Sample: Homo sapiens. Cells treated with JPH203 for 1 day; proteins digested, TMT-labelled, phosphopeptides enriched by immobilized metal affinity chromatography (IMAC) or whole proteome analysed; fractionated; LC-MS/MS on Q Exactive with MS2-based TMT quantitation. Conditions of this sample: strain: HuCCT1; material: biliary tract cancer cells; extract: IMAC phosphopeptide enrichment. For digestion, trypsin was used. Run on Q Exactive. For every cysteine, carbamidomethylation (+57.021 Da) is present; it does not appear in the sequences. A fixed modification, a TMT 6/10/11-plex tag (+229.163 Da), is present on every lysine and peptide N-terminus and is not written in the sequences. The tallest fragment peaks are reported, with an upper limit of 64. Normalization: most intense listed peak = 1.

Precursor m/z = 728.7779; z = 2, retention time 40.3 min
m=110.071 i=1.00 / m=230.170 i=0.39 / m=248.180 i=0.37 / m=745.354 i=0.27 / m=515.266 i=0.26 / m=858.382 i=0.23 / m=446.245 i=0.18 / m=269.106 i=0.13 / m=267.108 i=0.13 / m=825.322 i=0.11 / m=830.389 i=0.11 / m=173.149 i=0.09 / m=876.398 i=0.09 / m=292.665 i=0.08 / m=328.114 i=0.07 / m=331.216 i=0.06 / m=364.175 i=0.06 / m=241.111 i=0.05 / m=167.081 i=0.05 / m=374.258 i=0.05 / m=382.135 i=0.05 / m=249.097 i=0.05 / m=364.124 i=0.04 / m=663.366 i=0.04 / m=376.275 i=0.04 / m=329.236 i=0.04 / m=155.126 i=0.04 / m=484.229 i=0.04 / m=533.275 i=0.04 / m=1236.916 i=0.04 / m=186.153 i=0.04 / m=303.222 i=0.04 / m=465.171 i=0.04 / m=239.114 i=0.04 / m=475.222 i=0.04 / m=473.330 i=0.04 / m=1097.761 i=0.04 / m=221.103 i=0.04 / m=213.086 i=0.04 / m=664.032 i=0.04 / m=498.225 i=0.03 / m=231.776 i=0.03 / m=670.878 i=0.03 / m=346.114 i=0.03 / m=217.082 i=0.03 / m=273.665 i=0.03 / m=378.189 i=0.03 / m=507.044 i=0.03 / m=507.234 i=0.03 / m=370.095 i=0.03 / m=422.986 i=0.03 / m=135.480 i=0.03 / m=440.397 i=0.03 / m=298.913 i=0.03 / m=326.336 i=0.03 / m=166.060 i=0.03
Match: TDS[Phospho]PDMHEDT
ID confidence: toss-up
Also possible: TDSPDMHEDT[Phospho] (toss-up)
Same sequence; the site is what is uncertain.
Species: Homo sapiens
Neutral mass: 1455.541 Da
Annotation for the first candidate:
m=110.071 i=1.00 = imm(H) / m=230.170 i=0.39 = intact tag / m=248.180 i=0.37 = none / m=745.354 i=0.27 = none / m=515.266 i=0.26 = b3-H3PO4+ / m=858.382 i=0.23 = b6-H3PO4+ / m=446.245 i=0.18 = b2+ / m=269.106 i=0.13 = none / m=267.108 i=0.13 = none / m=825.322 i=0.11 = b5+ / m=830.389 i=0.11 = none / m=173.149 i=0.09 = none / m=876.398 i=0.09 = none / m=292.665 i=0.08 = none / m=328.114 i=0.07 = none / m=331.216 i=0.06 = b1+ / m=364.175 i=0.06 = none / m=241.111 i=0.05 = none / m=167.081 i=0.05 = none / m=374.258 i=0.05 = none / m=382.135 i=0.05 = internal-HED / m=249.097 i=0.05 = none / m=364.124 i=0.04 = internal-HED-H2O / m=663.366 i=0.04 = none / m=376.275 i=0.04 = none / m=329.236 i=0.04 = none / m=155.126 i=0.04 = none / m=484.229 i=0.04 = none / m=533.275 i=0.04 = none / m=1236.916 i=0.04 = none / m=186.153 i=0.04 = none / m=303.222 i=0.04 = a1+ / m=465.171 i=0.04 = none / m=239.114 i=0.04 = none / m=475.222 i=0.04 = none / m=473.330 i=0.04 = none / m=1097.761 i=0.04 = none / m=221.103 i=0.04 = none / m=213.086 i=0.04 = none / m=664.032 i=0.04 = none / m=498.225 i=0.03 = b7-H3PO4++ / m=231.776 i=0.03 = none / m=670.878 i=0.03 = none / m=346.114 i=0.03 = none / m=217.082 i=0.03 = y2-H2O+ / m=273.665 i=0.03 = none / m=378.189 i=0.03 = none / m=507.044 i=0.03 = none / m=507.234 i=0.03 = none / m=370.095 i=0.03 = none / m=422.986 i=0.03 = none / m=135.480 i=0.03 = none / m=440.397 i=0.03 = none / m=298.913 i=0.03 = none / m=326.336 i=0.03 = none / m=166.060 i=0.03 = none